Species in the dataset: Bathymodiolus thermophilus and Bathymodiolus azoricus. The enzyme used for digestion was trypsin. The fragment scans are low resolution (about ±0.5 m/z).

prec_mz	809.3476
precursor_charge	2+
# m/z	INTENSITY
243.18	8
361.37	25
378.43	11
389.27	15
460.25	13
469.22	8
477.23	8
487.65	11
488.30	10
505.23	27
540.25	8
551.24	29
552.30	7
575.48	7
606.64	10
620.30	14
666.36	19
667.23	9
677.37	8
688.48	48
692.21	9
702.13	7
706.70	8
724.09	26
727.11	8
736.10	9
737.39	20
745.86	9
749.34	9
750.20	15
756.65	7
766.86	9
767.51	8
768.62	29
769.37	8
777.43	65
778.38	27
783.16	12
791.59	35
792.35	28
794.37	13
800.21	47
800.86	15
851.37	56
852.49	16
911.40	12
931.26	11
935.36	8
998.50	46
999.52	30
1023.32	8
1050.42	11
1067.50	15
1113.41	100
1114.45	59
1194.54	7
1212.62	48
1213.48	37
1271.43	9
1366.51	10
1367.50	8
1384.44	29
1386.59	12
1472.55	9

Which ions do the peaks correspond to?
{"y5": 551.24, "y6": 666.36, "y7": 737.39, "y8": 794.37, "y9": 851.37, "y10": 998.50, "y11": 1113.41, "y12": 1212.62, "y13++": 688.48, "y14++": 724.09, "b3": 243.18, "b5": 505.23, "b6": 620.30, "b7": 767.51, "b11": 1067.50, "b13": 1271.43, "b14": 1384.44, "y12-H2O": 1194.54, "b4-NH3": 389.27, "b5-NH3": 488.30, "b7-H2O": 749.34, "b7-NH3": 750.20, "b10-NH3": 935.36, "b11-NH3": 1050.42, "b14-H2O": 1366.51, "precursor-H2O++": 800.21, "y5 M+1": 552.30, "y6 M+1": 667.23, "y9 M+1": 852.49, "y10 M+1": 999.52, "y11 M+1": 1114.45, "y12 M+1": 1213.48}

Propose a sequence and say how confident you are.
GNAYVDM(+15.99)GGADGM(+15.99)ISK
Est. probability: 99%
Alternatives: n/a

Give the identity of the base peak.
That peak, m/z 1113.41, is y11: the last 11 residues (DMGGADGMISK), charge 1+.

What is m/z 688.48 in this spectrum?
That peak, m/z 688.48, is y13++: the last 13 residues (YVDMGGADGMISK), charge 2+.

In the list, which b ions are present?
b3, b5, b6, b7, b11, b13 and b14.

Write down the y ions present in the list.
y5, y6, y7, y8, y9, y10, y11, y12, y13 and y14.